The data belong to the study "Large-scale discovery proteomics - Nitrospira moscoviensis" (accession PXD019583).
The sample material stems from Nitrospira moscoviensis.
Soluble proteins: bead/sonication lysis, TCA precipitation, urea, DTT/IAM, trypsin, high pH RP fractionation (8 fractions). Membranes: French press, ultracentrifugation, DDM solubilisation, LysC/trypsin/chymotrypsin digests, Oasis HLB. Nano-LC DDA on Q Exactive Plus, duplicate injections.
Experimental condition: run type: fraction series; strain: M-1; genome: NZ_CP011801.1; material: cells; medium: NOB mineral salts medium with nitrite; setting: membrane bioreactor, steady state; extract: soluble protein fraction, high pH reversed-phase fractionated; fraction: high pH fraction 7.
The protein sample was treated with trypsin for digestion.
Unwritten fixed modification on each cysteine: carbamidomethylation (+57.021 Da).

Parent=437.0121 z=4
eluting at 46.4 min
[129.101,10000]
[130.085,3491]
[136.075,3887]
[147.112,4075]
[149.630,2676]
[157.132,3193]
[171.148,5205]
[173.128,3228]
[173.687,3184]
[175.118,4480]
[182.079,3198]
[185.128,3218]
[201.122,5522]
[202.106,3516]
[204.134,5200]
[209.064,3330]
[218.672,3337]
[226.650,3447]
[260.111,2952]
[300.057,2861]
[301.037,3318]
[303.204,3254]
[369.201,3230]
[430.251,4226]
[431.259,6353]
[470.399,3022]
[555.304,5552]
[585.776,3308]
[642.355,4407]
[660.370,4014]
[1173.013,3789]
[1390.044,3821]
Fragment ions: y1 at 147.112, y2 at 204.134, y3 at 303.204, y5 at 431.259, y8 at 660.370, b2(2+) at 129.101, b8(2+) at 430.251, y1-NH3 at 130.085, y8-H2O at 642.355, imm Y at 136.075
Best match: KKPAYTVAILGATGAVGK, fairly confident
PTMs: none; Theoretical neutral mass: 1744.0247 Da; Share of listed intensity explained: 38%; Backbone bonds with an ion: 7 of 17; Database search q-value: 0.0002; From protein: Aspartate-semialdehyde dehydrogenase (asd, A0A0K2G9M1); Protein positions: 4-21; Neutral mass: 1744.019 Da; Order not shown by the fragments: P3-A8, G11-T13, G14-A15